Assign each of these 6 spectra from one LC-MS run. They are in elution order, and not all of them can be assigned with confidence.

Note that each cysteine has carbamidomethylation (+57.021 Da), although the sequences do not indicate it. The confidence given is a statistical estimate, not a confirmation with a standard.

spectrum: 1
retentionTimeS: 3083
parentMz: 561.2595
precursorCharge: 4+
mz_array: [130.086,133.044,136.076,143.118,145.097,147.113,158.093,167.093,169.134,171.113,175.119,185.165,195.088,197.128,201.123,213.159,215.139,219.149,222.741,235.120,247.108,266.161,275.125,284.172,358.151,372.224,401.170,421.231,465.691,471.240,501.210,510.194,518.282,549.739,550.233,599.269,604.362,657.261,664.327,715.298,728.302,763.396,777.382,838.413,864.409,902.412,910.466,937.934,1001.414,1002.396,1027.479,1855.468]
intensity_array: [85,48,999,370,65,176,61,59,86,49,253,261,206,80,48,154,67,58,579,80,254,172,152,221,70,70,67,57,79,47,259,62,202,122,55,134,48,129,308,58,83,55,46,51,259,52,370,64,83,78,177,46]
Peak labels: 130.086 y1-NH3+; 133.044 imm. C(cam); 136.076 imm. Y; 147.113 y1+; 167.093 internal-GH-CO; 169.134 internal-PV-CO; 195.088 internal-GH; 197.128 internal-PV; 235.120 internal-PH; 266.161 y2-H2O+; 275.125 internal-HH; 284.172 y2+; 401.170 b7-H2O++; 421.231 y3+; 465.691 b8-H2O++; 501.210 b9-H2O++; 518.282 y4+; 549.739 b10-H2O++; 550.233 b10-NH3++; 599.269 b11-H2O++; 777.382 y6+; 864.409 y7+; 1001.414 b9-H2O+; 1002.396 b9-NH3+; 1027.479 y8+
Candidate: QYAFDGHEAPVYSVCPHHK
Conf.: 90%
Runners-up: nothing close

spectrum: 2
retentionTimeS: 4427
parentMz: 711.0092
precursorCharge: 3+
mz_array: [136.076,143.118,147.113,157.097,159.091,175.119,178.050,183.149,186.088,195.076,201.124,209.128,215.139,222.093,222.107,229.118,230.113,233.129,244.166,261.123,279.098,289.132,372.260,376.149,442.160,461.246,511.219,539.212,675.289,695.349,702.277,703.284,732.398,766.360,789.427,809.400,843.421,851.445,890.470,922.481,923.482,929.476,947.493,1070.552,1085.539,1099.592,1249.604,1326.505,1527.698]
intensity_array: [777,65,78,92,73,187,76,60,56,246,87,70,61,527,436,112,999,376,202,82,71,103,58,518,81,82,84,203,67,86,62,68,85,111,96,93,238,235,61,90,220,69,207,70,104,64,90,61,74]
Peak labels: nothing assigned
Candidate: unassigned

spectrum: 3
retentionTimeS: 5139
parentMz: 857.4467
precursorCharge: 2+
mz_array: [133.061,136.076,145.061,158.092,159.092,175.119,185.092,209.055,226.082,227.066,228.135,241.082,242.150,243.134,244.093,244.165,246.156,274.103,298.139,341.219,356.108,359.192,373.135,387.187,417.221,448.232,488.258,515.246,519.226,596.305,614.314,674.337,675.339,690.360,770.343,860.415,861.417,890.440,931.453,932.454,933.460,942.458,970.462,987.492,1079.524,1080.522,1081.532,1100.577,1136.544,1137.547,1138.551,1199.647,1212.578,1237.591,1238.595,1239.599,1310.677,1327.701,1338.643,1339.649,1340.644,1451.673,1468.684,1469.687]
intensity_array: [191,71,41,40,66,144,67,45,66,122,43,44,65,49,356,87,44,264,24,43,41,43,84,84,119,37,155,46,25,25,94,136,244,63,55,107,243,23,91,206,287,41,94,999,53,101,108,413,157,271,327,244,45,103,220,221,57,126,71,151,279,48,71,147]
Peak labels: nothing assigned
Candidate: unidentified

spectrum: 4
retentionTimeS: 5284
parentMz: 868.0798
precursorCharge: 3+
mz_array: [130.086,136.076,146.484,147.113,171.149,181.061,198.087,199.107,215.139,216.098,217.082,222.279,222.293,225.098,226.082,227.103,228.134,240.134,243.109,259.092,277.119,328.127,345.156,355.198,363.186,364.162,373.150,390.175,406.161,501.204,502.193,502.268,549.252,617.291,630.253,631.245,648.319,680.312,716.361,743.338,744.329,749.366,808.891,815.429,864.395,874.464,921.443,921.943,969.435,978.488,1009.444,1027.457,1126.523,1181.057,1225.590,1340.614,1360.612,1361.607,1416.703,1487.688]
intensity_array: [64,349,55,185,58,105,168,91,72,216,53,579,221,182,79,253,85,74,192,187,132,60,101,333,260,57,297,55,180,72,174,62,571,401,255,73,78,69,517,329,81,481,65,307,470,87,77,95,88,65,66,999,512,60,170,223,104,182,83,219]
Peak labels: nothing assigned
Candidate: unknown

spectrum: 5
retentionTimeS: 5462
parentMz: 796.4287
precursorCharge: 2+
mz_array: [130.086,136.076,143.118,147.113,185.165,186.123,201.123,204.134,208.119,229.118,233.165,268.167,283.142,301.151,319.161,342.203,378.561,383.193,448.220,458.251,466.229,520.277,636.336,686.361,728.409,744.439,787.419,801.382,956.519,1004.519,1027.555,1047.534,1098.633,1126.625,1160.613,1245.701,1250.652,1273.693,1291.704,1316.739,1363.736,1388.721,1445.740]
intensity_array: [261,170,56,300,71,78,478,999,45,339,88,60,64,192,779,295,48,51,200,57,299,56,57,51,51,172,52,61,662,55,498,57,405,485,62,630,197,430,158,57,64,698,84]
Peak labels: 130.086 y1-NH3+; 147.113 y1+; 186.123 y2-H2O+; 201.123 internal-VT; 204.134 y2+; 301.151 y3-H2O+; 319.161 y3+; 448.220 y4-H2O+; 466.229 y4+; 787.419 p-H2O++; 1098.633 a11+; 1126.625 b11+; 1245.701 y11-H2O+; 1273.693 b12+; 1388.721 b13+; 1445.740 b14+
Candidate: GVDGKDRVVVTFDGK
Conf.: 35%
Runners-up: nothing close

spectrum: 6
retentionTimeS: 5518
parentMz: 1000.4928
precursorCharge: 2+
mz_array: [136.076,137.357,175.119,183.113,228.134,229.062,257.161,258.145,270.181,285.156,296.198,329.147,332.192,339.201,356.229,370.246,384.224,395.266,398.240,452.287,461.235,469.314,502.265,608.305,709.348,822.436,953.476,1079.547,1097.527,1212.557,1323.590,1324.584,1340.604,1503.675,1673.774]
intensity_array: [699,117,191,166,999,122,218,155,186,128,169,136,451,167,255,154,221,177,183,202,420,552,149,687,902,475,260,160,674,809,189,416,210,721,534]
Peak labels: nothing assigned
Candidate: no confident match

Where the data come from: The sample analysed here came from Cajanus cajan. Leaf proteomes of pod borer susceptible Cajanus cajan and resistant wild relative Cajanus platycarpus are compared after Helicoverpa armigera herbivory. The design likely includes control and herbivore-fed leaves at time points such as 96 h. Leaf protein extraction, FASP digestion with trypsin, C18 stage-tip cleanup, LC-MS/MS on Q Exactive HF. Recorded for this sample: material: leaf. Protease: trypsin. Measured on Q Exactive HF.